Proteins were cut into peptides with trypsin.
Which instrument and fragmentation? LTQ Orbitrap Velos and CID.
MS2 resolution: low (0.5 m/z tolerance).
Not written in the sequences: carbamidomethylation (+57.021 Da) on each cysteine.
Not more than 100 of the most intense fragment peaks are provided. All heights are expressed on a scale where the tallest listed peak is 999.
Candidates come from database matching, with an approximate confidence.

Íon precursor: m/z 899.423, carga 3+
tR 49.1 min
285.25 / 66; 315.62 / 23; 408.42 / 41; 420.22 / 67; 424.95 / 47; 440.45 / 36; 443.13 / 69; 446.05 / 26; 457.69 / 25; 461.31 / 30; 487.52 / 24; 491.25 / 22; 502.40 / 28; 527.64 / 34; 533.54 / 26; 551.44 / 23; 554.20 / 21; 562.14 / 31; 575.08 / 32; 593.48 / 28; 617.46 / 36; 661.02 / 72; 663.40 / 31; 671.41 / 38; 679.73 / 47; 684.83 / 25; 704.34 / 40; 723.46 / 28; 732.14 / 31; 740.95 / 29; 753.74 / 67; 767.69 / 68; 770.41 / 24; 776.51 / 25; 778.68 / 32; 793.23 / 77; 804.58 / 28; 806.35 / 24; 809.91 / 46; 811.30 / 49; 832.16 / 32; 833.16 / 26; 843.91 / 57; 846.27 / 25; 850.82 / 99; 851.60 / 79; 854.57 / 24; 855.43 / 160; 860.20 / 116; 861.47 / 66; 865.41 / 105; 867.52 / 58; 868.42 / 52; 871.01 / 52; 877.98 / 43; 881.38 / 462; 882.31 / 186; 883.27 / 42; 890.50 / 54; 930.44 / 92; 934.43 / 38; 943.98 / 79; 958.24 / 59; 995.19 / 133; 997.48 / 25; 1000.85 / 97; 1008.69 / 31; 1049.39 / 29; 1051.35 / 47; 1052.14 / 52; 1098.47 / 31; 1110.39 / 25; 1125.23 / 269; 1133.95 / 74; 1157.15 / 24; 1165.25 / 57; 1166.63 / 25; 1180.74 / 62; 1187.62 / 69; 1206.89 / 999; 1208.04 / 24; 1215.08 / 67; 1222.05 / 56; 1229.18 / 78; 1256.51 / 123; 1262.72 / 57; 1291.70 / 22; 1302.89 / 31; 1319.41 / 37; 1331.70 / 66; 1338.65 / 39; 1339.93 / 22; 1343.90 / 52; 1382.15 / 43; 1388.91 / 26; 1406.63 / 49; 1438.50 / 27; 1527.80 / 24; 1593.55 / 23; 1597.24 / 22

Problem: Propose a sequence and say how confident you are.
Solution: NAVYFTNWGIYGANHQPADFPADK
Est. probability: 99%

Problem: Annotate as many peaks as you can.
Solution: y21²⁺ (1206.89), y10 or y20²⁺ (1125.23), y22²⁺ (1256.51), y8 (860.20), y16²⁺ (850.82), y18²⁺ (1000.85), y17²⁺ (943.98)

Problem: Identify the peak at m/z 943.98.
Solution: m/z 943.98 is assigned as y17²⁺, that is, the last 17 residues (WGIYGANHQPADFPADK), charge 2+.

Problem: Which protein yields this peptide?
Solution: chitinase (HYQ45_004780, A0A8I2ZS92), residues 89 to 112; number of other genes with the same peptide: 4.

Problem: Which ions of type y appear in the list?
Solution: y8, y16, y17, y18, y21 and y22.